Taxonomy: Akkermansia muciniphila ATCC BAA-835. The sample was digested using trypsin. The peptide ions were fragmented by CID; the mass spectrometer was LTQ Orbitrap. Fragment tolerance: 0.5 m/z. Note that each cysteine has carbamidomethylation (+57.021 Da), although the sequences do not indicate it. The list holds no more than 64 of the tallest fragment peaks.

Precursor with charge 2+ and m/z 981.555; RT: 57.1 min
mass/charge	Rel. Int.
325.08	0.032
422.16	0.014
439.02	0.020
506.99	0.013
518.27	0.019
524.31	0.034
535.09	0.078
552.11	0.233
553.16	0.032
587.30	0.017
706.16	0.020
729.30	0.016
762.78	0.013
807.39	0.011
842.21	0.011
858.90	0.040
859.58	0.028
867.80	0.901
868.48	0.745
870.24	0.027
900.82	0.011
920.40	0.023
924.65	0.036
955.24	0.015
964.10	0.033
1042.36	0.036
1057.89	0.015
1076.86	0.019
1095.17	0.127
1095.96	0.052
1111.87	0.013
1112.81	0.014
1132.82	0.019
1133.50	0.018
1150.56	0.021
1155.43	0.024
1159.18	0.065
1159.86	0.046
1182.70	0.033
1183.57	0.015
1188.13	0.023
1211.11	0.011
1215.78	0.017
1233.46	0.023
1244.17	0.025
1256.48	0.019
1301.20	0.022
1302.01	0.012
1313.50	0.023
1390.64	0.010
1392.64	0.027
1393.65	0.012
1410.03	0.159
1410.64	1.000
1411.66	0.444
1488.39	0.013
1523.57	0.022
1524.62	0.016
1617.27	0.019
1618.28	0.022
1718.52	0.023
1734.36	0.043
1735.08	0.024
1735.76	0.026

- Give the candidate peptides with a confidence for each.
  #1 NLPNIPGTIEALAALETPK - 0.99

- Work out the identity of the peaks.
  y7	729.30
y10	1042.36
y11	1155.43
y13	1313.50
y14	1410.64
y15	1523.57
y17(2+)	867.80
y18(2+)	924.65
b3	325.08
b4	439.02
b5	552.11
b9	920.40
b12	1233.46
y14-H2O	1392.64
y17-H2O(2+)	858.90
b5-NH3	535.09
a5	524.31
b5 iso1	553.16
y14 iso1	1411.66
y15 iso1	1524.62